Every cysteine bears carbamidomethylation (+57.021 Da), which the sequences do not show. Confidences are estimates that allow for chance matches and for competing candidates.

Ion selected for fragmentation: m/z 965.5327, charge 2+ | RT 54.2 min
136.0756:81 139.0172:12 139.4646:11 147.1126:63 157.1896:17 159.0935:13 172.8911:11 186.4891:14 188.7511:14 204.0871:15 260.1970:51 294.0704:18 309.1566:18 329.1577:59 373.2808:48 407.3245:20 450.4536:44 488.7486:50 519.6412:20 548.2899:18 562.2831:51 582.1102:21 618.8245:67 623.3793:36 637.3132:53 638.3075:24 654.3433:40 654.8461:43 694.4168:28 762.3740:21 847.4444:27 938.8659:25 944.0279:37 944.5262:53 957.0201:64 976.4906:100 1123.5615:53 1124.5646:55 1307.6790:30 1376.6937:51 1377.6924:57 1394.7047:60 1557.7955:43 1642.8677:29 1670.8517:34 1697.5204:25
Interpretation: [Carbamyl]-ERPPNPIEFLASYLLK, 0.50; or something unlisted, 0.50
Observed mass: 1929.051 Da
Labelled peaks:
136.0756: Imm-Y
147.1126: y1
260.1970: y2
309.1566: int(PPN)
329.1577: b2
373.2808: y3
488.7486: b8(2+)
562.2831: b9(2+)
618.8245: b10(2+)
623.3793: y5
637.3132: b5
654.3433: b11(2+)
654.8461: b11(2+) iso1
694.4168: y6
847.4444: b7
957.0201: precursor-NH3(2+)
976.4906: b8
1123.5615: b9
1124.5646: b9 iso1
1307.6790: b11
1376.6937: b12-H2O
1377.6924: b12-NH3
1394.7047: b12
1642.8677: a14
1670.8517: b14

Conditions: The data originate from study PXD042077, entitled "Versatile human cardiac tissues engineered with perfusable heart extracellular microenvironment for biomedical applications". Sample: Sus scrofa domesticus. Recorded for this sample: material: decellularized heart extracellular matrix hydrogel. Cleaved with trypsin. How were the spectra acquired? On Q Exactive HF, using HCD.